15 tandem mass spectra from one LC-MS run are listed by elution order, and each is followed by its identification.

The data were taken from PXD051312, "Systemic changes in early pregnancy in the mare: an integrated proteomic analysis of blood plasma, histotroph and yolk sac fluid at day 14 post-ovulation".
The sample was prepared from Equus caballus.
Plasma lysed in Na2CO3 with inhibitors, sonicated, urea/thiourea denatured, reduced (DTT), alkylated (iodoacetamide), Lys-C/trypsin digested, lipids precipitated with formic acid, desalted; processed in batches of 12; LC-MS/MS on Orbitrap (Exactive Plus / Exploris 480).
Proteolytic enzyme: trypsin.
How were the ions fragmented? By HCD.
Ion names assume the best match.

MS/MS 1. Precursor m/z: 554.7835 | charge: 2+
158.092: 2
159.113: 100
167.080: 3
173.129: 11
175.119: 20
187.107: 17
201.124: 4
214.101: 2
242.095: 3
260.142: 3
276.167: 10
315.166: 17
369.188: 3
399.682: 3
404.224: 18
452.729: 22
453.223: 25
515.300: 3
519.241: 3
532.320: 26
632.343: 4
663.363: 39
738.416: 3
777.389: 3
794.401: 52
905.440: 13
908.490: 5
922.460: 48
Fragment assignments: 159.113 -> a2 | 794.401 -> y6 | 922.460 -> y7 | 663.363 -> y5 | 532.320 -> y4 | 453.223 -> y7-NH3 2+ | 452.729 -> y7-H2O 2+ | 175.119 -> y1 | 404.224 -> y3 | 315.166 -> b3 | 187.107 -> b2 | 905.440 -> y7-NH3 | 276.167 -> y2 | 260.142 -> int. MK | 519.241 -> int. QMMK | 158.092 -> y1-NH3
Candidate: SVQMMKQTR
Certainty: 99%
Precursor error: -0.4 ppm

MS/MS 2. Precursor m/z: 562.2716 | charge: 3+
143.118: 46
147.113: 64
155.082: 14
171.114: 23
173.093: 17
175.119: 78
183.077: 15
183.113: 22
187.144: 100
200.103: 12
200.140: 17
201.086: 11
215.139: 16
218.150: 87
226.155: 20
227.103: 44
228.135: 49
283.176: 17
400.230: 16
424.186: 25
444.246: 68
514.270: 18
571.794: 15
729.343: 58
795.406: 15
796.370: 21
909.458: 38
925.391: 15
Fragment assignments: 218.150 -> y2 | 444.246 -> y4 | 147.113 -> y1 | 729.343 -> y14 2+ | 228.135 -> b3 | 200.140 -> a3 | 283.176 -> int. GPK | 571.794 -> y11 2+
Candidate: GAVAEDGEGPKTEPEAK
Certainty: 90%
Precursor error: -1.3 ppm

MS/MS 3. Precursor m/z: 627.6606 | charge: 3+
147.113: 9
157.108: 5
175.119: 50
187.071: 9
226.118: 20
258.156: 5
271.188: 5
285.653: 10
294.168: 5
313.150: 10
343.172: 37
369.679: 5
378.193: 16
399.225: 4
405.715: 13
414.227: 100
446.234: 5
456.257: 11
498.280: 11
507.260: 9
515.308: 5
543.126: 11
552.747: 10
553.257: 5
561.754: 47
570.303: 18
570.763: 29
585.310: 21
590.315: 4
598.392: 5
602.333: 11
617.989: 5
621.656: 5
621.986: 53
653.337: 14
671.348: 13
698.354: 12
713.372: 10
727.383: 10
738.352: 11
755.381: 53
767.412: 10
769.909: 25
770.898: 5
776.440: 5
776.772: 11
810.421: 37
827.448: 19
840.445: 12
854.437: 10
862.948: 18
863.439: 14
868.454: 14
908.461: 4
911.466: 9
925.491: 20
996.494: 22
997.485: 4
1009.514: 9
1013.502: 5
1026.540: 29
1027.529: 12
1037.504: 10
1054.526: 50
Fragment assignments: 621.986 -> parent-NH3 3+ | 755.381 -> y7 | 175.119 -> y1 | 810.421 -> b16 2+ | 996.494 -> b10-NH3 | 925.491 -> y9 | 378.193 -> y7 2+ | 868.454 -> y8 | 738.352 -> y7-NH3 | 456.257 -> y4 | 713.372 -> b14 2+ | 507.260 -> b10 2+ | 621.656 -> parent-H2O 3+ | 369.679 -> y7-NH3 2+ | 157.108 -> y1-H2O | 1013.502 -> b10 | 590.315 -> b12-H2O 2+ | 908.461 -> y9-NH3
Candidate: AQQQSSGLRGIAPMPPSR
Certainty: 90%
Precursor error: -4.6 ppm

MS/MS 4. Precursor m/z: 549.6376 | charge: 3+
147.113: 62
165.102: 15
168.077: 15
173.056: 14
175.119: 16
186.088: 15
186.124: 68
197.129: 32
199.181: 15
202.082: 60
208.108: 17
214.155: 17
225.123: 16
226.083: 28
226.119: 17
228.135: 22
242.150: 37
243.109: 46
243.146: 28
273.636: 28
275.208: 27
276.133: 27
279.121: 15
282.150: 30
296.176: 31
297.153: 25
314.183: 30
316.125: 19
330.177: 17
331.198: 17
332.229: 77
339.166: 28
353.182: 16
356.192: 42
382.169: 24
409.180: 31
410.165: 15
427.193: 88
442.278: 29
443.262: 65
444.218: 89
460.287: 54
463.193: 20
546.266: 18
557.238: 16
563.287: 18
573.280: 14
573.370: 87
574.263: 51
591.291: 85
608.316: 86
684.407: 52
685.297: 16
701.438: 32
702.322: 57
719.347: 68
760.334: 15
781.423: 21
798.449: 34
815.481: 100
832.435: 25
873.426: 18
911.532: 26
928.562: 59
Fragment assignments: 815.481 -> y7 | 444.218 -> b4 | 427.193 -> b4-NH3 | 573.370 -> y5 | 591.291 -> b5 | 332.229 -> y3 | 186.124 -> int. GK | 719.347 -> b6 | 443.262 -> y4-NH3 | 147.113 -> y1 | 202.082 -> int. NS | 928.562 -> y8 | 702.322 -> b6-NH3 | 460.287 -> y4 | 684.407 -> y6-NH3 | 574.263 -> b5-NH3 | 243.109 -> int. NQ | 356.192 -> int. QLN | 242.150 -> int. QL | 798.449 -> y7-NH3 | 701.438 -> y6 | 314.183 -> int. QGK | 442.278 -> y4-H2O | 243.146 -> b2 | 275.208 -> y2 | 276.133 -> int. FQ | 911.532 -> y8-NH3 | 832.435 -> b7 | 228.135 -> int. LN | 463.193 -> int. NSNF | 316.125 -> int. NSN | 330.177 -> b3 | 226.119 -> b2-NH3 | 214.155 -> int. QL-CO | 186.088 -> int. QG | 573.280 -> b5-H2O
Candidate: KNSNFQLNQLQGKK
Certainty: 99%
Precursor error: +0.6 ppm

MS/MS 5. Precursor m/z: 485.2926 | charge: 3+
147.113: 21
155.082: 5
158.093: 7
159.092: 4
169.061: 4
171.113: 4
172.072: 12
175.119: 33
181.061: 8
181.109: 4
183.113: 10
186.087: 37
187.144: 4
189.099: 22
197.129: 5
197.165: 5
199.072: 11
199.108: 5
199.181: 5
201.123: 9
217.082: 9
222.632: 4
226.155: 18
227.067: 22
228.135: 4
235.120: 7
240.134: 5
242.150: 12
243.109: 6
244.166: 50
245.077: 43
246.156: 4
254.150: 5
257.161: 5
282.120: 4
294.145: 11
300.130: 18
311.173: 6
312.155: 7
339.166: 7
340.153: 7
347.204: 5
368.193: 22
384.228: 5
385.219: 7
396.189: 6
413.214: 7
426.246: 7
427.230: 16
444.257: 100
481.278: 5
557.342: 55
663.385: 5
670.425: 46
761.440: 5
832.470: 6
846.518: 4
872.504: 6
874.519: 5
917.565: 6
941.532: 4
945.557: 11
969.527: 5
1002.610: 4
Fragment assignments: 244.166 -> y2 | 147.113 -> y1 | 226.155 -> y2-H2O | 872.504 -> b7-NH3 | 663.385 -> y11 2+ | 1002.610 -> b8
Candidate: KLNRLTYIAHPK
Certainty: 90%
Precursor error: -0.4 ppm
Probable second peptide in the scan: GGGQIIPTAR, 2+, precursor 485.28. Ions: 172.072 -> b3 | 175.119 -> y1 | 246.156 -> y2 | 300.130 -> b4 | 347.204 -> y3 | 413.214 -> b5 | 444.257 -> y4 | 557.342 -> y5 | 670.425 -> y6

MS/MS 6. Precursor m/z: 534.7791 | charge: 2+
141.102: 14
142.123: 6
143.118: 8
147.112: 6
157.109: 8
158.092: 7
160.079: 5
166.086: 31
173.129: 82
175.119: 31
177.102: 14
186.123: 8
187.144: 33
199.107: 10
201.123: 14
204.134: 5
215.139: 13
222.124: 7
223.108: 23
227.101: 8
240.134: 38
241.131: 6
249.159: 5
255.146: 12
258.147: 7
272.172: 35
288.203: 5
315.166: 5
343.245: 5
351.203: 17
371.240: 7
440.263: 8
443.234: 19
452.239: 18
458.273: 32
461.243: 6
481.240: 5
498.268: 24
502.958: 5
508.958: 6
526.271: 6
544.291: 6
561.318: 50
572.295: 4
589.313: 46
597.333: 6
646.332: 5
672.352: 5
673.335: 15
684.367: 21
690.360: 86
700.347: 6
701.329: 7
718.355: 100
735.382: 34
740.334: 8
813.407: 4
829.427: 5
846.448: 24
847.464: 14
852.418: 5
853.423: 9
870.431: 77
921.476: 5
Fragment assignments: 718.355 -> b6 | 690.360 -> a6 | 561.318 -> a5 | 589.313 -> b5 | 458.273 -> b4 | 166.086 -> y1 | 846.448 -> b7 | 223.108 -> y2 | 443.234 -> b8-H2O 2+ | 452.239 -> b8 2+ | 351.203 -> y3 | 440.263 -> b4-H2O | 701.329 -> b6-NH3 | 371.240 -> b3 | 526.271 -> parent-NH3 2+ | 700.347 -> b6-H2O | 241.131 -> b2-NH3 | 829.427 -> b7-NH3 | 315.166 -> int. EKG | 343.245 -> a3
Candidate: RTLSMEKGF
Certainty: 99%
Precursor error: +0.3 ppm
Probable second peptide in the scan: SIGESVPEPR, 2+, precursor 535.78. Ions: 175.119 -> y1 | 201.123 -> b2 | 258.147 -> b3 | 272.172 -> y2 | 498.268 -> y4 | 597.333 -> y5 | 684.367 -> y6 | 813.407 -> y7 | 870.431 -> y8

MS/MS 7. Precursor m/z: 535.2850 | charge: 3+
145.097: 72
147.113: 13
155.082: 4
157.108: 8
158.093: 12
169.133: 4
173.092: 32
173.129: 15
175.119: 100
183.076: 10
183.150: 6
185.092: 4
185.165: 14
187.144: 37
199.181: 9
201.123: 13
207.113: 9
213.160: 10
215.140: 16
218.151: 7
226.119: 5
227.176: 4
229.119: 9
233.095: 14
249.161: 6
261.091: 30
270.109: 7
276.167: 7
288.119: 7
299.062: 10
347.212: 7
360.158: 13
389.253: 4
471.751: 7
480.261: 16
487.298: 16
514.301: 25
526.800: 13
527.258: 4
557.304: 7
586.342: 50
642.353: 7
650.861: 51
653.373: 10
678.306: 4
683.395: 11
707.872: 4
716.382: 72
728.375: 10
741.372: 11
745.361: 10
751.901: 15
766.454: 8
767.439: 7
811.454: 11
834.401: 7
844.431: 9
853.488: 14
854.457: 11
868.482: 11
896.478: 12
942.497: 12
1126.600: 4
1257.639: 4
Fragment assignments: 175.119 -> y1 | 145.097 -> a2 | 716.382 -> y12 2+ | 650.861 -> y11 2+ | 586.342 -> y10 2+ | 173.092 -> b2 | 261.091 -> int. ME | 487.298 -> y4 | 480.261 -> y8 2+ | 751.901 -> y13 2+ | 233.095 -> int. ME-CO | 185.165 -> int. VL-CO | 201.123 -> int. EV-CO | 360.158 -> int. MEV | 158.093 -> y1-NH3 | 942.497 -> y8-NH3 | 811.454 -> y7-NH3 | 683.395 -> y6-NH3 | 213.160 -> int. VL | 229.119 -> int. EV | 157.108 -> y1-H2O | 471.751 -> y8-NH3 2+ | 642.353 -> y11-NH3 2+ | 707.872 -> y12-NH3 2+ | 155.082 -> b2-H2O | 185.092 -> int. PS
Candidate: TAMEVLMQGRPSKR
Certainty: 99%
Precursor error: -0.2 ppm

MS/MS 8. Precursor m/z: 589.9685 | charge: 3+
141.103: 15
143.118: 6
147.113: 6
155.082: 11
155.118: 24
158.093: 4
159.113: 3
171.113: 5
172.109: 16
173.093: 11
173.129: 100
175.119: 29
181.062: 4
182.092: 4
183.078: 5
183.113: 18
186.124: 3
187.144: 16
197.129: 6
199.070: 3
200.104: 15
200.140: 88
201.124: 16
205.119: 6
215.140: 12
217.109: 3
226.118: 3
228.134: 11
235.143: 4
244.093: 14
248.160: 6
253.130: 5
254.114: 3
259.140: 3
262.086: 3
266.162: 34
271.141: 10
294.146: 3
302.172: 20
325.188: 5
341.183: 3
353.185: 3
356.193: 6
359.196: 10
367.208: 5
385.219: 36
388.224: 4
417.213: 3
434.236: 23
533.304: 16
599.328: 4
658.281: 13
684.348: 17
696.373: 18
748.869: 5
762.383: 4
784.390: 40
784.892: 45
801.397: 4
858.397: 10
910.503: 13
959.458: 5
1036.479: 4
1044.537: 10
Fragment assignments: 173.129 -> a2 | 784.892 -> y14 2+ isotope | 784.390 -> y14 2+ | 175.119 -> y1 | 434.236 -> y4 | 183.113 -> b2-H2O | 696.373 -> y6 | 684.348 -> y12 2+ | 533.304 -> y5 | 201.124 -> b2 | 910.503 -> y8 | 359.196 -> int. VGTT | 858.397 -> b8 | 748.869 -> y13 2+ | 158.093 -> y1-NH3 | 259.140 -> y2-NH3 | 417.213 -> y4-NH3
Candidate: TVAEGREDTLYVGTTR
Certainty: 99%
Precursor error: +2.1 ppm

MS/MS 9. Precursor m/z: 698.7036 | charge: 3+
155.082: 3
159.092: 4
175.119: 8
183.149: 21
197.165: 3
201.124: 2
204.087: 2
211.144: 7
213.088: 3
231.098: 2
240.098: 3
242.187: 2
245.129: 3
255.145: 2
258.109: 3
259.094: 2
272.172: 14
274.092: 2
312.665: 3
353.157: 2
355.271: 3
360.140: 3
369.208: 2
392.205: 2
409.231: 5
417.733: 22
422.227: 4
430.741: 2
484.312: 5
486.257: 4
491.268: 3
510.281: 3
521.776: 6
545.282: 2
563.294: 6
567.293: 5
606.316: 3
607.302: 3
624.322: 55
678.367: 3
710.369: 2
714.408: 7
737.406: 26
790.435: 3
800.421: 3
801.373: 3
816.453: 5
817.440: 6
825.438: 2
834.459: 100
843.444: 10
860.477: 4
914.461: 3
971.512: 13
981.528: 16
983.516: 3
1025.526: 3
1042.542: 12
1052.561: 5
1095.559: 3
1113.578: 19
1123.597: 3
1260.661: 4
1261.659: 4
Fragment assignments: 834.459 -> y8 | 624.322 -> y6 | 737.406 -> y7 | 417.733 -> y8 2+ | 183.149 -> int. PL-CO | 1113.578 -> b10 | 981.528 -> y9 | 272.172 -> y2 | 971.512 -> b8 | 1042.542 -> b9 | 843.444 -> b7 | 175.119 -> y1 | 714.408 -> b6 | 211.144 -> int. PL | 817.440 -> y8-NH3 | 521.776 -> b9 2+ | 563.294 -> int. PLGGTH | 409.231 -> y3 | 1052.561 -> y10 | 484.312 -> b4 | 816.453 -> y8-H2O | 1261.659 -> b11 isotope | 1260.661 -> b11 | 486.257 -> b8 2+ | 422.227 -> b7 2+ | 240.098 -> int. EQ-H2O | 355.271 -> b3 | 510.281 -> y4 | 258.109 -> int. EQ | 606.316 -> y6-H2O | 491.268 -> y9 2+ | 245.129 -> int. FP | 312.665 -> y6 2+ | 1025.526 -> b9-NH3 | 983.516 -> y18 2+ | 360.140 -> int. ETE | 1095.559 -> b10-H2O | 213.088 -> int. ET-H2O | 607.302 -> y6-NH3 | 1123.597 -> y11 | 231.098 -> int. ET | 369.208 -> y7 2+ | 259.094 -> int. EE | 825.438 -> b7-H2O | 353.157 -> int. GGTH | 255.145 -> y2-NH3 | 392.205 -> y3-NH3 | 242.187 -> b2
Candidate: KLLETEEQAAFPLGGTHPR
Certainty: 99%
Precursor error: -0.8 ppm

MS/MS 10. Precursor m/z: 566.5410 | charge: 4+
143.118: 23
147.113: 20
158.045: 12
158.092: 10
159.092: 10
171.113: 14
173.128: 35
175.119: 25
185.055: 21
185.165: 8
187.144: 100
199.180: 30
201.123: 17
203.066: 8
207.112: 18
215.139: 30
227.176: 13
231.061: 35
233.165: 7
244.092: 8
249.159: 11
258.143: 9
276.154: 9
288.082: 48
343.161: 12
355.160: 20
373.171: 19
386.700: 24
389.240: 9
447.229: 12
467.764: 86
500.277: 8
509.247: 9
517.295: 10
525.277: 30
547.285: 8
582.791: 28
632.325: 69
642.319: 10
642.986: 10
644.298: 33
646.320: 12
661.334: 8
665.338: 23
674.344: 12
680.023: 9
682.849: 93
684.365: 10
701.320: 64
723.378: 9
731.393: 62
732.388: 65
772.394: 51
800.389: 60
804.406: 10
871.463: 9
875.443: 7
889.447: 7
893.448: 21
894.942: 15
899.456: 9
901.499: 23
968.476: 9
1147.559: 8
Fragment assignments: 682.849 -> y12 2+ | 467.764 -> y8 2+ | 632.325 -> y11 2+ | 732.388 -> y13 2+ | 701.320 -> b7 | 800.389 -> b8 | 772.394 -> a8 | 231.061 -> int. DD | 644.298 -> b6 | 525.277 -> y9 2+ | 582.791 -> y10 2+ | 175.119 -> y1 | 665.338 -> y6 | 201.123 -> a2 | 158.092 -> y1-NH3 | 804.406 -> y7-NH3 | 871.463 -> a9 | 899.456 -> b9 | 509.247 -> y4 | 723.378 -> y13-H2O 2+ | 203.066 -> int. DD-CO
Candidate: LDRSGDGVVTVDDLRGVYNGR
Certainty: 99%
Precursor error: -0.2 ppm

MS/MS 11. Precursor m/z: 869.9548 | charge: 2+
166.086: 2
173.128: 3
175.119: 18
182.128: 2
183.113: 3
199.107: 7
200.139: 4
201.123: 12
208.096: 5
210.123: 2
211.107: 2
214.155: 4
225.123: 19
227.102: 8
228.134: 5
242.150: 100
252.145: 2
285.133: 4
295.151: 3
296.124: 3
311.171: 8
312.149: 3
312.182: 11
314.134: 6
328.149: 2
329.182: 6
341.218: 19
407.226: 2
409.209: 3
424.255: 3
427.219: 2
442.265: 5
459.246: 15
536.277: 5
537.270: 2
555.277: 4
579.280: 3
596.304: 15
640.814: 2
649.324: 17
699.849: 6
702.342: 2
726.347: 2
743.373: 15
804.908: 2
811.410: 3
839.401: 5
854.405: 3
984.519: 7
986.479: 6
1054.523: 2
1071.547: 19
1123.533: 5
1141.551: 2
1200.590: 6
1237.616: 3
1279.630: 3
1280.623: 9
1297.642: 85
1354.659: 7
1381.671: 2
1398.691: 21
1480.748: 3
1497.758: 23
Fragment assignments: 242.150 -> b2 | 1297.642 -> y10 | 1497.758 -> y12 | 1398.691 -> y11 | 341.218 -> b3 | 225.123 -> b2-NH3 | 1071.547 -> y8 | 175.119 -> y1 | 649.324 -> y10 2+ | 743.373 -> y5 | 459.246 -> y3 | 596.304 -> y4 | 201.123 -> int. VT | 1280.623 -> y10-NH3 | 311.171 -> int. QVT-H2O | 227.102 -> int. PE | 984.519 -> y7 | 199.107 -> int. TP | 329.182 -> int. QVT | 699.849 -> y11 2+ | 1200.590 -> y9 | 314.134 -> int. PES | 442.265 -> b4 | 536.277 -> y8 2+ | 228.134 -> int. QV | 200.139 -> int. QV-CO | 555.277 -> int. PESLQ | 214.155 -> a2 | 285.133 -> int. FH | 424.255 -> b4-H2O | 173.128 -> int. VT-CO | 854.405 -> y6-NH3 | 579.280 -> y4-NH3 | 183.113 -> int. VT-H2O | 1279.630 -> y10-H2O | 296.124 -> int. PES-H2O | 295.151 -> y2-NH3 | 726.347 -> y5-NH3 | 1054.523 -> y8-NH3 | 1381.671 -> y11-NH3 | 702.342 -> int. PESLQF | 427.219 -> int. VTPE | 328.149 -> int. TPE | 640.814 -> y10-NH3 2+
Candidate: IQVTPESLQFHFHR
Certainty: 99%
Precursor error: -0.0 ppm

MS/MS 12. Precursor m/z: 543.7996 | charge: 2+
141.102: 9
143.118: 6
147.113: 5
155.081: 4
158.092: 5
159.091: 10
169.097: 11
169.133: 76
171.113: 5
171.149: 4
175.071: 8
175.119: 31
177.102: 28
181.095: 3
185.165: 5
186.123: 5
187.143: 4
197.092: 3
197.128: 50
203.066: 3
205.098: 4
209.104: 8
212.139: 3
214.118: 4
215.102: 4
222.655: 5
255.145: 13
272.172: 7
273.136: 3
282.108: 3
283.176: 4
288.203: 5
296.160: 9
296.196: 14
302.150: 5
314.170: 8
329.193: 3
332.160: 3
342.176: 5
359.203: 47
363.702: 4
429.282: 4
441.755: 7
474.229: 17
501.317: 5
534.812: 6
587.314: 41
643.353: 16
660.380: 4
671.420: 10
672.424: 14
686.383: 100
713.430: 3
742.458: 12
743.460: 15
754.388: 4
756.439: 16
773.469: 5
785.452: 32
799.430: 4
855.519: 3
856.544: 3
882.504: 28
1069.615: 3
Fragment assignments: 686.383 -> y6 | 169.133 -> int. PV-CO | 197.128 -> int. PV | 359.203 -> y3 | 587.314 -> y5 | 785.452 -> y7 | 175.119 -> y1 | 177.102 -> a2 | 882.504 -> y8 | 474.229 -> y4 | 296.196 -> int. PVV | 255.145 -> y2-NH3 | 175.071 -> int. DS-CO | 441.755 -> y8 2+ | 272.172 -> y2 | 302.150 -> b3 | 158.092 -> y1-NH3 | 342.176 -> y3-NH3 | 205.098 -> b2 | 203.066 -> int. DS
Candidate: GFPVVLDSPR
Certainty: 99%
Precursor error: -2.1 ppm

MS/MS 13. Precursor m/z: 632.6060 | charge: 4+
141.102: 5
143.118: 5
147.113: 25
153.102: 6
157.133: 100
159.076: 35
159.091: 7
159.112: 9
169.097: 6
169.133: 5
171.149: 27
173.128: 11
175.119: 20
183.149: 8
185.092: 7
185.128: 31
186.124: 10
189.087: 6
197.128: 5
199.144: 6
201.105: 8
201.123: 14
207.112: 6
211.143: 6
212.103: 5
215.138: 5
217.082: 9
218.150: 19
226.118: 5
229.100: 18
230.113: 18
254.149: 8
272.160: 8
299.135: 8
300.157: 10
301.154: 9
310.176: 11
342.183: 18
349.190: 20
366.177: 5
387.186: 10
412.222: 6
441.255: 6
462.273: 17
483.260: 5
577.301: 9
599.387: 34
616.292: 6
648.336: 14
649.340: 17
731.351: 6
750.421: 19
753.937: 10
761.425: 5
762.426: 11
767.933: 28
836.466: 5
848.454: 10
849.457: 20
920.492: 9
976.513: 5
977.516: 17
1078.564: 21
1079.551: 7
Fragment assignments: 159.076 -> b2 | 599.387 -> y5 | 767.933 -> b15 2+ | 175.119 -> y1 | 186.124 -> y3-H2O 2+ | 254.149 -> b3-H2O | 272.160 -> b3 | 159.091 -> imm W | 976.513 -> y9-NH3 | 836.466 -> b16 2+
Candidate: TGLVGRGLLGRWGPNHAADPIITR
Certainty: 90%
Precursor error: +0.7 ppm
Probable second peptide in the scan: AITGASLADIMAK, 2+, precursor 631.35. Ions: 147.113 -> y1 | 185.128 -> b2 | 218.150 -> y2 | 349.190 -> y3 | 462.273 -> y4 | 577.301 -> y5 | 648.336 -> y6 | 761.425 -> y7 | 848.454 -> y8

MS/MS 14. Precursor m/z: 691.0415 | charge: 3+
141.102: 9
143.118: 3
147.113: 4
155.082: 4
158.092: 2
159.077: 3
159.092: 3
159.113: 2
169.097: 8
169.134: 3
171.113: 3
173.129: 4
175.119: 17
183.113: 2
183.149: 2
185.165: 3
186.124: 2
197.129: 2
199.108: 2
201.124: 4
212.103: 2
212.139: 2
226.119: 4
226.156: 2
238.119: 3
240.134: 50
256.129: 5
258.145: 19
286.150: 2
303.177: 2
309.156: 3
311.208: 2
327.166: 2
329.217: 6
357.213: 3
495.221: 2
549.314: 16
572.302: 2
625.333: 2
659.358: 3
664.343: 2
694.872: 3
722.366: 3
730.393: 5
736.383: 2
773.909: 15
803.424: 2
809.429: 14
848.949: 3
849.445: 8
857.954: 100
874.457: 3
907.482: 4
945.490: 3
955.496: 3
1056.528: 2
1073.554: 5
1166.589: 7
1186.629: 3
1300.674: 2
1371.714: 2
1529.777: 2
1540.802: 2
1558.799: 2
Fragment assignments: 857.954 -> y16 2+ | 240.134 -> b3-H2O | 258.145 -> b3 | 175.119 -> y1 | 549.314 -> y4 | 773.909 -> y14 2+ | 809.429 -> y15 2+ | 141.102 -> int. PA-CO | 169.097 -> int. PA | 849.445 -> y16-NH3 2+ | 329.217 -> a4 | 256.129 -> int. PAS | 730.393 -> y13 2+ | 1073.554 -> y9-NH3 | 907.482 -> y17 2+ | 173.129 -> int. SL-CO | 201.124 -> int. SL | 694.872 -> y12 2+ | 945.490 -> y8-NH3 | 874.457 -> y7-NH3 | 357.213 -> b4 | 169.134 -> int. VP-CO | 159.077 -> int. AS | 848.949 -> y16-H2O 2+ | 1186.629 -> y10-NH3 | 238.119 -> int. PAS-H2O | 659.358 -> y11 2+ | 286.150 -> y2-NH3 | 1300.674 -> y11-NH3 | 664.343 -> y5 | 803.424 -> y6-NH3 | 197.129 -> int. VP | 1371.714 -> y12-NH3 | 327.166 -> int. PASA | 158.092 -> y1-NH3 | 303.177 -> y2 | 183.113 -> int. SL-H2O | 1529.777 -> y14-NH3
Candidate: GSLVPASAANLQAARDFVQR
Certainty: 99%
Precursor error: +2.7 ppm

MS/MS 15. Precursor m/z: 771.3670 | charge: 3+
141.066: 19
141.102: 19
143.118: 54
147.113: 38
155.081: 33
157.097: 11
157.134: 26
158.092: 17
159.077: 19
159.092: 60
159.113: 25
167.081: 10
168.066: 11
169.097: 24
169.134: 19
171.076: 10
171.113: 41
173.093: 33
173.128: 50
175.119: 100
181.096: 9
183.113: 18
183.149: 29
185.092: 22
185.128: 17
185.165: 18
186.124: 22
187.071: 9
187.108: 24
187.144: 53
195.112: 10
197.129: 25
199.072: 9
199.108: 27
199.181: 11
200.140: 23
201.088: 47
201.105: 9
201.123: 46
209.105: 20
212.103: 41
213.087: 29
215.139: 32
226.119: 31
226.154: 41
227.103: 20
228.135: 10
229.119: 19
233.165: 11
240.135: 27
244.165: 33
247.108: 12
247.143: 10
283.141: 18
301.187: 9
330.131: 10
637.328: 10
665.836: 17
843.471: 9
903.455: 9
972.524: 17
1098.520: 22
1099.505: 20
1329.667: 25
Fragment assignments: 175.119 -> y1 | 201.088 -> b2 | 173.093 -> a2 | 1329.667 -> y12 | 158.092 -> y1-NH3 | 972.524 -> y9 | 330.131 -> b3
Candidate: AEEYEFLTPMEEAPKGMLAR
Certainty: 90%
Precursor error: -3.1 ppm